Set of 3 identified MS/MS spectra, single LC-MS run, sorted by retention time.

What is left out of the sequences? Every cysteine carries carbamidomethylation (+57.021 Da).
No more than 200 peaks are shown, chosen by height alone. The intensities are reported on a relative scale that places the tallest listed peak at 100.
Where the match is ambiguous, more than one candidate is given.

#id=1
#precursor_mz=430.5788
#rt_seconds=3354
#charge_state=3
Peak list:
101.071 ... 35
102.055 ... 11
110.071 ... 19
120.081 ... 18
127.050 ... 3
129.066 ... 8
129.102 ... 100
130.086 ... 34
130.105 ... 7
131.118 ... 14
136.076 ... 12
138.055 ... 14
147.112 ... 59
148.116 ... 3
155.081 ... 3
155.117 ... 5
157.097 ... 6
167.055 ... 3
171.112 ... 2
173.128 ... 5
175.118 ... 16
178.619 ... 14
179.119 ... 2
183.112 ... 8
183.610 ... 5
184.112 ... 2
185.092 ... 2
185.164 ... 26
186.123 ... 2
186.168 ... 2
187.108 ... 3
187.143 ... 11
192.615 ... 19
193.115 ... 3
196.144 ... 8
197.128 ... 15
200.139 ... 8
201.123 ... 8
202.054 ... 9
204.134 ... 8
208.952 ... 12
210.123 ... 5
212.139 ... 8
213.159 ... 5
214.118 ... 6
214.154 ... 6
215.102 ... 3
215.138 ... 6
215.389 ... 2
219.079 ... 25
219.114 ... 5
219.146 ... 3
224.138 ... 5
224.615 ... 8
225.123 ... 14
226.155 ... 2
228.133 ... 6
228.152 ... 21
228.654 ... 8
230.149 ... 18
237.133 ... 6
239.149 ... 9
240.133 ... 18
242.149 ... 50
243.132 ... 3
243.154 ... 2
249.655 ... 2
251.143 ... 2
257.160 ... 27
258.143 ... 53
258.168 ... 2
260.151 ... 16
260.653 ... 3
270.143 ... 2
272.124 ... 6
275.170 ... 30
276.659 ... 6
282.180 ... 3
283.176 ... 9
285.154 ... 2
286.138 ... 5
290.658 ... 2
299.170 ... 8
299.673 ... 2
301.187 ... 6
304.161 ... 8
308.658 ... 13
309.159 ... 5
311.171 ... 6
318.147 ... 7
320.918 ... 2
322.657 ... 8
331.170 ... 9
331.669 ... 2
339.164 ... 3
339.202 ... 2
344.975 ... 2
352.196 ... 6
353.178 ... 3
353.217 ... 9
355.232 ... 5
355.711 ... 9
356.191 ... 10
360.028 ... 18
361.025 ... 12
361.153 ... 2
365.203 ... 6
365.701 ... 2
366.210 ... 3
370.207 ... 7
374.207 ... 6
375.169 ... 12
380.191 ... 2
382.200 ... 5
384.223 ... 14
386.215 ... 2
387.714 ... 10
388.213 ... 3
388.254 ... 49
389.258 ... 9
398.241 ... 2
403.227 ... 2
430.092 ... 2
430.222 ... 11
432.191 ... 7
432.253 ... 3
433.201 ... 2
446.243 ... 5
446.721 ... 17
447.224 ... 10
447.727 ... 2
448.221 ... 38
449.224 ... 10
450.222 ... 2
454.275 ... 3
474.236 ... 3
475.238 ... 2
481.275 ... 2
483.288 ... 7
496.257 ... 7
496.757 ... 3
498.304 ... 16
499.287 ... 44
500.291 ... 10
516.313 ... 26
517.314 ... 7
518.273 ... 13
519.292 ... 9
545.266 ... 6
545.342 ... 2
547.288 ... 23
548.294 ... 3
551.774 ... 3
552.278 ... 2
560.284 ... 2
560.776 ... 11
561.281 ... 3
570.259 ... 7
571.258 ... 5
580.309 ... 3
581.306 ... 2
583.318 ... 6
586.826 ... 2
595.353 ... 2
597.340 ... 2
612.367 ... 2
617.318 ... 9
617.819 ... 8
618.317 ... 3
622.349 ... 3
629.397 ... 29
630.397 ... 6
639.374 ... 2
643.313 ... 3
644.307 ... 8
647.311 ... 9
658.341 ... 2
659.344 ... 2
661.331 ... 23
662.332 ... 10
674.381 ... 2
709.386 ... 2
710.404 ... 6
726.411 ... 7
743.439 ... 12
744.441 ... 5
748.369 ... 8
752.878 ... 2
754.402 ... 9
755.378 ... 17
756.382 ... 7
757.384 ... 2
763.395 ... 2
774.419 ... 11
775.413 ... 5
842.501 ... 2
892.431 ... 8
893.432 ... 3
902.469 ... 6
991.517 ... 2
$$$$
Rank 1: TKAM[+15.9949]VNLQIQK (prob. 0.99)
Matched intensity: 47%; Bond coverage: 9 of 10; Neutral mass: 1288.715 Da
What each peak is:
y1-H2O	129.10
y1	147.11
y2-NH3	258.14
y3	388.25
y4-NH3	499.29
b4	448.22
imm(Q)	101.07
y1-NH3	130.09
y2	275.17
y5	629.40
y2-H2O	257.16
y4	516.31
b6	661.33
b5	547.29
b2	230.15
y4-H2O	498.30
b4-CH4SO	384.22
y6	743.44
b7	774.42
b6 13C	662.33
y4-NH3 13C	500.29
b7++	387.71
internal-NLQ	356.19
b4 13C	449.22
y3 13C	389.26
a5	519.29
b6++	331.17
b3-H2O	283.18
b2-H2O	212.14
b6-NH3	644.31
b6-NH3++	322.66
b4++	224.62
y6-NH3	726.41
internal-QIQ	370.21
y4 13C	517.31
internal-AM[+15.9949]VN	432.19
y1-H2O 13C	130.11
internal-AM[+15.9949]V	318.15
b5-CH4SO	483.29
b3	301.19
b8	902.47
y5 13C	630.40
internal-KAM[+15.9949]V	446.24
y6 13C	744.44
internal-LQI	355.23
b7++ 13C	388.21
internal-M[+15.9949]VNL	474.24
b5 13C	548.29
y1 13C	148.12
y5-NH3	612.37
b6++ 13C	331.67
internal-M[+15.9949]VN	361.15
y7	842.50

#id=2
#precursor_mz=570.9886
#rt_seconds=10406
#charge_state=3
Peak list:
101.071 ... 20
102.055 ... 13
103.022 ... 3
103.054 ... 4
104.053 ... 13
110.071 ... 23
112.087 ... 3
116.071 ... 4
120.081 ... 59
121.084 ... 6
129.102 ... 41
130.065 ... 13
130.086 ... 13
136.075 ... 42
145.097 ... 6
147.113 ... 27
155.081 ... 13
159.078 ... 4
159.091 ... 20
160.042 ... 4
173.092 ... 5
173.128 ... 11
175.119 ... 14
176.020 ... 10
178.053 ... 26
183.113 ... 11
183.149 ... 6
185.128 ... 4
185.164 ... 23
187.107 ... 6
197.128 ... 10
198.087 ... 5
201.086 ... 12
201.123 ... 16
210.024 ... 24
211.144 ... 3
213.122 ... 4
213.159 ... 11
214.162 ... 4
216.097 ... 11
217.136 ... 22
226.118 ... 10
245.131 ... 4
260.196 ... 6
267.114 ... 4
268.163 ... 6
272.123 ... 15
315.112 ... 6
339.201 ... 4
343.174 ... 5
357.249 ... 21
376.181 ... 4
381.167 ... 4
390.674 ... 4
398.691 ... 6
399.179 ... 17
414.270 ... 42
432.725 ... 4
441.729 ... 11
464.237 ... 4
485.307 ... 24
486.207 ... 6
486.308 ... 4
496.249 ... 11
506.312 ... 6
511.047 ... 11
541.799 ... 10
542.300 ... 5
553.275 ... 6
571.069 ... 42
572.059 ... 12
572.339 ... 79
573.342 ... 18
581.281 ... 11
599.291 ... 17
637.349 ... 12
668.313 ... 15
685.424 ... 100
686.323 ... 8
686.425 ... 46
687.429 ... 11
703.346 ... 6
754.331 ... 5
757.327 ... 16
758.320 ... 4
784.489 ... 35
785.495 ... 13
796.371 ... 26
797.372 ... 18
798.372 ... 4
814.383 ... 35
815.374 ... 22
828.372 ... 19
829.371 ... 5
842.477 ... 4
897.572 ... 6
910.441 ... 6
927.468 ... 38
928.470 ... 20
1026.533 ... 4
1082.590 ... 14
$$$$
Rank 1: NFHSLSQLVLSAGPLK (prob. 0.99)
Matched intensity: 59%; Bond coverage: 12 of 15; Neutral mass: 1709.944 Da
What each peak is:
y7	685.42
imm(F)	120.08
y7 13C	686.43
y4	414.27
y1-H2O	129.10
b8	927.47
b7	814.38
y8	784.49
y1	147.11
b7-H2O	796.37
y5	485.31
internal-LV-CO	185.16
imm(H)	110.07
y3	357.25
b8 13C	928.47
imm(Q)	101.07
b7-H2O 13C	797.37
b5	599.29
b3	399.18
internal-SL	201.12
b6-H2O	668.31
y8 13C	785.50
internal-GP	155.08
y1-NH3	130.09
internal-SL-CO	173.13
b5-H2O	581.28
internal-LV	213.16
y7 13C2	687.43
internal-SL-H2O	183.11
internal-SQ	216.10
internal-AGP	226.12
b6	686.32
internal-PL-CO	183.15
y9	897.57
b4	486.21
imm(F) 13C	121.08
b7-H2O++	398.69
y2	260.20
b8-NH3	910.44
internal-GPL	268.16
internal-SQ-H2O	198.09
b9	1026.53
internal-AGPL	339.20
b3-H2O	381.17
b8++	464.24
b7-H2O 13C2	798.37
y5 13C	486.31
internal-SA	159.08
internal-LV 13C	214.16
internal-PL	211.14

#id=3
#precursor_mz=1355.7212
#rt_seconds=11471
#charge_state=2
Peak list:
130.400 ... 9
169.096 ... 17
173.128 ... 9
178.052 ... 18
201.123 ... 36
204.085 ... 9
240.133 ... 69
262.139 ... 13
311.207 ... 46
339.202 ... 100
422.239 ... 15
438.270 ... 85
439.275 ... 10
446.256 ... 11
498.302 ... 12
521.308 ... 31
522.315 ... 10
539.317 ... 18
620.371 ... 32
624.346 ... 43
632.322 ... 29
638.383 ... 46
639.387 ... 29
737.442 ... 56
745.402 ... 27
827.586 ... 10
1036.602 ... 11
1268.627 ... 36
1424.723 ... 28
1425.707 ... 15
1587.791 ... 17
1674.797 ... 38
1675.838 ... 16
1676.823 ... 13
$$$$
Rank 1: SLVPAAVVWLSYGVSSSYVLADAIDK (prob. 0.90)
Matched intensity: 84%; Bond coverage: 12 of 25; Neutral mass: 2709.428 Da
What each peak is:
internal-VPAA	339.20
internal-PAAVV	438.27
internal-PAA	240.13
b8	737.44
b7	638.38
internal-PAAVVW	624.35
y16	1674.80
b2	201.12
y12	1268.63
b7-H2O	620.37
b6-H2O	521.31
y6	632.32
b7 13C	639.39
y14	1424.72
y7	745.40
b6	539.32
y15	1587.79
internal-PA	169.10
y2	262.14
internal-VVWL	498.30
b10	1036.60
y4	446.26
internal-PAAVV 13C	439.28
b6-H2O 13C	522.32
a2	173.13

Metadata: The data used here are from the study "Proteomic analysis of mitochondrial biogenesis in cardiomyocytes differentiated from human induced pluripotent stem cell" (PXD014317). Species listed for the study: Homo sapiens and Mus musculus. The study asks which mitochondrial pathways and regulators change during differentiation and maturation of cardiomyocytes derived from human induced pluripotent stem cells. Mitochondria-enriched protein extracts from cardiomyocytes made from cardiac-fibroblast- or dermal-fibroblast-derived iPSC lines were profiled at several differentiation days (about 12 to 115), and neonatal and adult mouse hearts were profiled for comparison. Experimental condition: material: heart; time: adult (90 days); extract: mitochondria-enriched protein extract. The proteins had been digested by trypsin. Spectra were acquired on Q Exactive.